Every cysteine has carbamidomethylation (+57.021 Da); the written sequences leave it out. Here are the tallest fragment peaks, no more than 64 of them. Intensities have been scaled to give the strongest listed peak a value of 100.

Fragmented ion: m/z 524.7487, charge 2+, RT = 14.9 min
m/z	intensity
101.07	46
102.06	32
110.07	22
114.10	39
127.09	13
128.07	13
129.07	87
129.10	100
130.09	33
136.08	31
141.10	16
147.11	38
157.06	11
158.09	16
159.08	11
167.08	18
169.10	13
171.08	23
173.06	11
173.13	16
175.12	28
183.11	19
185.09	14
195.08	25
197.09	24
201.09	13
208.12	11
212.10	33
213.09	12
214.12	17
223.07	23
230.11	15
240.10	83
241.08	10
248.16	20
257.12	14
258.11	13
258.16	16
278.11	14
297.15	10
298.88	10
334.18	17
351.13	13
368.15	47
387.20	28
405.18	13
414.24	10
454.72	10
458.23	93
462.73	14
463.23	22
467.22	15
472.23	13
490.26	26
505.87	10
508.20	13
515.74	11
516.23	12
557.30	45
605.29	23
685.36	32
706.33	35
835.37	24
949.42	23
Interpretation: VNETDGGQTK, probability 99%
PTMs: none
Formula: C41H69N13O19
Monoisotopic mass: 1047.4833 Da
Mass error: -0.4 ppm
Matched intensity: 30%
Observed mass: 1047.483 Da
Peak labels:
ion	m/z
imm(Q)	101.07
imm(E)	102.06
y1-H2O+	129.10
y1-NH3+	130.09
y1+	147.11
b2-NH3+	197.09
b2+	214.12
y2+	248.16
y5+	490.26
precursor-H2O++	515.74
precursor-NH3++	516.23
y6+	605.29
y7+	706.33
y8+	835.37
y9+	949.42

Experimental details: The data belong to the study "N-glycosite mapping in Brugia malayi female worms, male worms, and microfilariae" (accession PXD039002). The biological material was derived from Brugia malayi. The protease used was trypsin. How were the spectra acquired? On Q Exactive, using HCD.